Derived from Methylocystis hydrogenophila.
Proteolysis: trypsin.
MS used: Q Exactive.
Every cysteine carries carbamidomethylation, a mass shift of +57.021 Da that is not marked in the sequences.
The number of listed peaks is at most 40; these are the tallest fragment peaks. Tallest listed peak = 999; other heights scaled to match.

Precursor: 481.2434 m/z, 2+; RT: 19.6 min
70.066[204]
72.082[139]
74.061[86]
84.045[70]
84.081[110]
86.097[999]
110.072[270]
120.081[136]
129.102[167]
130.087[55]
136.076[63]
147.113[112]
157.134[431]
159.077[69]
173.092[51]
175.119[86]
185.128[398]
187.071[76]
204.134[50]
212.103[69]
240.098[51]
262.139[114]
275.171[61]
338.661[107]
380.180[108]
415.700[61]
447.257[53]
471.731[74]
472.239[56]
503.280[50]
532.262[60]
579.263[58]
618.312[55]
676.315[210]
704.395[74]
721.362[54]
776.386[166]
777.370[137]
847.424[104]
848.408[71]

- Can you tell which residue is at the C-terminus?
  Lysine, i.e. K.

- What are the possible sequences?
  LATPTTDDK [99%]

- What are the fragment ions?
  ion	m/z
y1+	147.113
y2+	262.139
y5+	579.263
y6+	676.315
y6++	338.661
y7+	777.370
y8+	848.408
b2+	185.128
y1-H2O+	129.102
y1-NH3+	130.087
y7-H2O++	380.180
y8-H2O++	415.700
a2+	157.134
precursor-H2O++	472.239
AT internal	173.092
imm. P	70.066
imm. T	74.061
imm. K-NH3	84.081
imm. L/I	86.097